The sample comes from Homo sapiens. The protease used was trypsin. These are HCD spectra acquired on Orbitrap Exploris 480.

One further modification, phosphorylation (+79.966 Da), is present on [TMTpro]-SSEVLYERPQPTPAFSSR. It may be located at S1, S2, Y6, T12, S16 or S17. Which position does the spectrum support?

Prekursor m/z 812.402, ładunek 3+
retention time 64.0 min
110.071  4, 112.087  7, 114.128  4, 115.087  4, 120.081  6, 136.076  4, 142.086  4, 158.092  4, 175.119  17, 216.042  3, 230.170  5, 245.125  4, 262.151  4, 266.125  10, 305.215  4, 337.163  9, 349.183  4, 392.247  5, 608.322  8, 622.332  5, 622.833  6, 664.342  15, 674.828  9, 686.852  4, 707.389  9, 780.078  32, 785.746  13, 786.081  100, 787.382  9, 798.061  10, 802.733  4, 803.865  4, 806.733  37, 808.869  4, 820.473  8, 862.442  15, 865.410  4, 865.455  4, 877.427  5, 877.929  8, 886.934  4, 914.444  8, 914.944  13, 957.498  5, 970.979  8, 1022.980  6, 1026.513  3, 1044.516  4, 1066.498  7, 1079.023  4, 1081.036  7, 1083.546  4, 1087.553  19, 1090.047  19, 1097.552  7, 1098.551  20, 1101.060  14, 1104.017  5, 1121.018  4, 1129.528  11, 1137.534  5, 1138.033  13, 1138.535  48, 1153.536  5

Take b3 at 608.322, b4 at 707.389 and b5 at 820.473: this evidence fits Y6 and not S2. Compatible with b3 at 608.322, b4 at 707.389 and b5 at 820.473: Y6. Not compatible: S1. Take b10^2+ at 787.382, y8 at 862.442 and y10 at 1087.553: this evidence fits Y6 and not T12. The modification is located at Y6, i.e. [TMTpro]-SSEVLY[Phospho]ERPQPTPAFSSR.

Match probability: 99%
Explained peaks: Imm-R-NH3 112.087 | Imm-F 120.081 | Imm-Y 136.076 | y1-NH3 158.092 | y1 175.119 | Imm-Y(ph) 216.042 | y2-NH3 245.125 | y2 262.151 | whole tag 305.215 | y3 349.183 | b1 392.247 | b3 608.322 | y11^2+ 622.332 | y11^2+ isotope 622.833 | y6 664.342 | b8^2+ 674.828 | y12^2+ 686.852 | b4 707.389 | b10^2+ 787.382 | parent-NH3^3+ 806.733 | b5 820.473 | y8 862.442 | b12-H2O^2+ 877.427 | b12-H2O^2+ isotope 877.929 | y15^2+ 914.444 | y15^2+ isotope 914.944 | b16-NH3^2+ 1079.023 | y10 1087.553